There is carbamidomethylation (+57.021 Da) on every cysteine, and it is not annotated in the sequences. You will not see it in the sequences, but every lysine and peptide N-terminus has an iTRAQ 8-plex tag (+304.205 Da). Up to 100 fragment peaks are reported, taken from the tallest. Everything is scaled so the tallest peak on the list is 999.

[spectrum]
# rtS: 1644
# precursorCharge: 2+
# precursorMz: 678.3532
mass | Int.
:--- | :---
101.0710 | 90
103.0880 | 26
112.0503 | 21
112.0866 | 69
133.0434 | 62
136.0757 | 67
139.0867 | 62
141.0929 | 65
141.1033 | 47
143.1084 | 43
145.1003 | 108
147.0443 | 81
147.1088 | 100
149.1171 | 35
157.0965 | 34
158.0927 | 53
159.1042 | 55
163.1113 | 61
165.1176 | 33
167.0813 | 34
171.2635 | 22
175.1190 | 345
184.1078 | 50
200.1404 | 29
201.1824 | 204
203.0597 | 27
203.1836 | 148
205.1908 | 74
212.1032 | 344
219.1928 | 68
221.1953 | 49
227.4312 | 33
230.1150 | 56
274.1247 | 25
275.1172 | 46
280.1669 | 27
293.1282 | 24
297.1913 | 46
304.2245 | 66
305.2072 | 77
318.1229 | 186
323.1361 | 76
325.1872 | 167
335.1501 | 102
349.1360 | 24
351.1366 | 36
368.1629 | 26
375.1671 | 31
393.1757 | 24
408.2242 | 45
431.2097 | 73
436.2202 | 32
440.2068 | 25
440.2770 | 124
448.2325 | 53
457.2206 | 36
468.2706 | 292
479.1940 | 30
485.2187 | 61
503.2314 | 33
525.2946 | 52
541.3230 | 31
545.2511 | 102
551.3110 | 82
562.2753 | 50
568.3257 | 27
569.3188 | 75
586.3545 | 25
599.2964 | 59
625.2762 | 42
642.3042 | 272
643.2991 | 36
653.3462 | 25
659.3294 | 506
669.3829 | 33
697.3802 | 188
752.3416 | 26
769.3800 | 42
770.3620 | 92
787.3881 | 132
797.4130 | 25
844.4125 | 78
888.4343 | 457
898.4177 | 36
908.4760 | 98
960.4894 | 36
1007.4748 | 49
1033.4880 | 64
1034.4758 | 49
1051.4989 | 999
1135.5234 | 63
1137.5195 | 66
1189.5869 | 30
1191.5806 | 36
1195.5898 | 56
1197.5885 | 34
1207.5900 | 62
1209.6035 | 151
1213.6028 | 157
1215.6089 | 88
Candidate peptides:
#1 YTQPNICR [99%]
Molecular formula: C51[13C]7H94N17[15N]O17S
Backbone bonds with an ion: 7 of 7
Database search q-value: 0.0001
Precursor neutral mass: 1354.692 Da
Stretches of unproven order: none
Identified fragments: y5 at 659.3294, y7 at 888.4343, y1 at 175.1190, b1 at 468.2706, y5-NH3 at 642.3042, b3 at 697.3802, y2-NH3 at 318.1229, internal-PNI at 325.1872, y6 at 787.3881, a1 at 440.2770, y2 at 335.1501, y4-NH3 at 545.2511, b5 at 908.4760, y6-NH3 at 770.3620, imm(Q) at 101.0710, b2-H2O at 551.3110, b2 at 569.3188, y3-NH3 at 431.2097, imm(R-NH3) at 112.0866, imm(Y) at 136.0757, imm(C(cam)) at 133.0434, internal-PNIC at 485.2187, y1-NH3 at 158.0927, y3 at 448.2325, y4 at 562.2753, a3 at 669.3829, a2 at 541.3230

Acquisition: Species: Capra hircus. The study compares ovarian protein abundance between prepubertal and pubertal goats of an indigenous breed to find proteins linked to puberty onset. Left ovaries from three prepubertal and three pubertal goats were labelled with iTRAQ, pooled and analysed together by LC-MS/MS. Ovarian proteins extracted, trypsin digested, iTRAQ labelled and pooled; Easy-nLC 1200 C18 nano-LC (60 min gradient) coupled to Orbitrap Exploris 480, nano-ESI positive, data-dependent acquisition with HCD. The sample: strain: Anhui white goat; material: ovary; itraq mix: prepubertal and pubertal ovaries. The sample was digested using trypsin.